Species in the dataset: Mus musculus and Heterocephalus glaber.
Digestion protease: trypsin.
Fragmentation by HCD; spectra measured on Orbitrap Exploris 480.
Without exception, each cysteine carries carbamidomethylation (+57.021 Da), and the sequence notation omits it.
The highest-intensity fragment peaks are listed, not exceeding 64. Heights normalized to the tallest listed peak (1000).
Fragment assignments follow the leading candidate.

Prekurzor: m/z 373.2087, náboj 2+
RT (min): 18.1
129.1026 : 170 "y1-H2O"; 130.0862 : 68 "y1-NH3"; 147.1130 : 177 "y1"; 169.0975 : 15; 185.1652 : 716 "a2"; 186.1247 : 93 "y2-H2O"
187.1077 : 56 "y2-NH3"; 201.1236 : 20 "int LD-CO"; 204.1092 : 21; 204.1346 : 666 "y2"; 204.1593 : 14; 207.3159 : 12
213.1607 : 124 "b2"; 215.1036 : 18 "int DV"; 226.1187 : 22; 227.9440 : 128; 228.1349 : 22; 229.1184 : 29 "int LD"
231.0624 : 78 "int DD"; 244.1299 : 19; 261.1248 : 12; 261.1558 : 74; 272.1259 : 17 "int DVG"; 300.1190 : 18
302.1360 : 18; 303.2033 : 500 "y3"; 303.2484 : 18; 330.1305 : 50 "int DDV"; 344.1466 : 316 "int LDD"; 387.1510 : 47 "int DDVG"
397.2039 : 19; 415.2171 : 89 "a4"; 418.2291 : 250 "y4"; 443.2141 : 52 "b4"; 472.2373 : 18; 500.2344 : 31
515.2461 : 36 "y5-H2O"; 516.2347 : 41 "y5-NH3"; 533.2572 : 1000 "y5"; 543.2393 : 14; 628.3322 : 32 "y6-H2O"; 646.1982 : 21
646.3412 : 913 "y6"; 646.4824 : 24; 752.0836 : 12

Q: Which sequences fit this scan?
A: VLDDVGK (confidence 0.99)

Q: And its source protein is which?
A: Protein kinase C and casein kinase substrate in neurons protein 1 (Pacsin1, A0AAX6P9P7, Heterocephalus glaber), residues 212 to 218; it is shared, with other genes numbering 1.

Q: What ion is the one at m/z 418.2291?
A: m/z 418.2291 is assigned as y4, that is, the last 4 residues (DVGK), charge 1+.

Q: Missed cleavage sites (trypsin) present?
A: No missed cleavages.

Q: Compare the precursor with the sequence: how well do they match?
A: Error in ppm: +1.4 (calculated m/z 373.2082).